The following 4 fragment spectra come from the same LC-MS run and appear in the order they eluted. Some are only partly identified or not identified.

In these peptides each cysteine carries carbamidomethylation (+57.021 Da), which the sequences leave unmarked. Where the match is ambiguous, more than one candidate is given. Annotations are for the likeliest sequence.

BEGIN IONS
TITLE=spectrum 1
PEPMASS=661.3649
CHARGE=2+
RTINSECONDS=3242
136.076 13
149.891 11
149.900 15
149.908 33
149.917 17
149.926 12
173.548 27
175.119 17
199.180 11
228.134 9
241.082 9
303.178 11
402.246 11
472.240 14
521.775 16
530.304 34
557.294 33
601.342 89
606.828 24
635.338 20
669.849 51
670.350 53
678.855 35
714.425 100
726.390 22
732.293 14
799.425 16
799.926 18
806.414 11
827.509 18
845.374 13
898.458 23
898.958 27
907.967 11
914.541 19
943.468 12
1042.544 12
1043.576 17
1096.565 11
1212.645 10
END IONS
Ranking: no confident match

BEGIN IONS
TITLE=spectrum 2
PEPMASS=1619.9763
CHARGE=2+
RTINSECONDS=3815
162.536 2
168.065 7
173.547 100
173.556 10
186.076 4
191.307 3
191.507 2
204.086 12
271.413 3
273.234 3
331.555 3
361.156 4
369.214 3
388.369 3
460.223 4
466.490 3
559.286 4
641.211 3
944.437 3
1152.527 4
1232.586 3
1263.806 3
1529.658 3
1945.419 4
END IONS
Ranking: unknown

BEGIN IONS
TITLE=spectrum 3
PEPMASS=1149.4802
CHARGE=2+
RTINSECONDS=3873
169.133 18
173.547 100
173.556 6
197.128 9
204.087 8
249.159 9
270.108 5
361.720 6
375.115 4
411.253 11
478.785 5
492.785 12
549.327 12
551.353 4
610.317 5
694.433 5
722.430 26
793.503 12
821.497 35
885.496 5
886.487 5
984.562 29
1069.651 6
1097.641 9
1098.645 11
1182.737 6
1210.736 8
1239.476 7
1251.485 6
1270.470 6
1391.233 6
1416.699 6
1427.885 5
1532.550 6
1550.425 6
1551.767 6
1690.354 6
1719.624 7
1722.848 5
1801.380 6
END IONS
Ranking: no reliable match

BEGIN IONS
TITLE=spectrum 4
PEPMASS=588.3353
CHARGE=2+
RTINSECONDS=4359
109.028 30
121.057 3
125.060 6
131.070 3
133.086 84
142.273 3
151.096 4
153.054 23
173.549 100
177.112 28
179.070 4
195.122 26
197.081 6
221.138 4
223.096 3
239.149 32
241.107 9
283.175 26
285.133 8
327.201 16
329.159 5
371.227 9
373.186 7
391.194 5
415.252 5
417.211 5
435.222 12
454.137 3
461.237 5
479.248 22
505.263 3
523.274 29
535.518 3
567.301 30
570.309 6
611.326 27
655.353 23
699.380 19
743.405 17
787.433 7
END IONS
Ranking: unassigned

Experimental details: The sample was prepared from Mus musculus. Conditions of this sample: material: macrophage protein extract; treatment: LPS stimulation overnight; dose: 500 ng/ml LPS; extract: immunoprecipitation with biotinylated monoclonal antibody. The digest was prepared with trypsin. Precursors were fragmented using HCD; instrument: Orbitrap Fusion Lumos.